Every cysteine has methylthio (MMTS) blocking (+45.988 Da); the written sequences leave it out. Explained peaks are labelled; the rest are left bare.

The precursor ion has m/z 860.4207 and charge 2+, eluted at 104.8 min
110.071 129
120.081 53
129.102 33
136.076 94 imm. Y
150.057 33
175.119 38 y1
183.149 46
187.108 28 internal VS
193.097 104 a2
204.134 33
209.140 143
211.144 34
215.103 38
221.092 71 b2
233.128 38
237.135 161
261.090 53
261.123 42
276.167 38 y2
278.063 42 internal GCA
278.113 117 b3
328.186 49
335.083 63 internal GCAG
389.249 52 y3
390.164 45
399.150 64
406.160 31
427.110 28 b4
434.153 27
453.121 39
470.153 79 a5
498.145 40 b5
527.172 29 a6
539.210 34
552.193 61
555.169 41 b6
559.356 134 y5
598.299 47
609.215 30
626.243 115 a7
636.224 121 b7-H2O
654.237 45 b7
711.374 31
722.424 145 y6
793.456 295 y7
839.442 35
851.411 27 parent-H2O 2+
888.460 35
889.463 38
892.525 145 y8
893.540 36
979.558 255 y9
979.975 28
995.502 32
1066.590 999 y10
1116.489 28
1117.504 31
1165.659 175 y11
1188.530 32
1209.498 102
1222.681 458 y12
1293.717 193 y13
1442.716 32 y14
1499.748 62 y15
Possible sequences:
  GYGCAGVSSVAYGLLTR	99%
Modified residues: only the fixed ones
Chemical formula: C74H118N20O23S2
Mass error: +8.6 ppm
Matched intensity: 71%
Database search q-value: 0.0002
Organism: Rattus norvegicus
Precursor neutral mass: 1718.827 Da
Residues the ladder does not order: G1-Y2, G13-L14

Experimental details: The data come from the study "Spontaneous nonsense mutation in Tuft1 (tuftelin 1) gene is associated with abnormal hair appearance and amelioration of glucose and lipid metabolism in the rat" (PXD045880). The sample was obtained from Rattus norvegicus. The sample: strain: BXH6 recombinant inbred; material: liver; genotype: Tuft1 nonsense mutant. Proteolysis: trypsin. Instrument: Orbitrap Exploris 480 (fragmentation by HCD).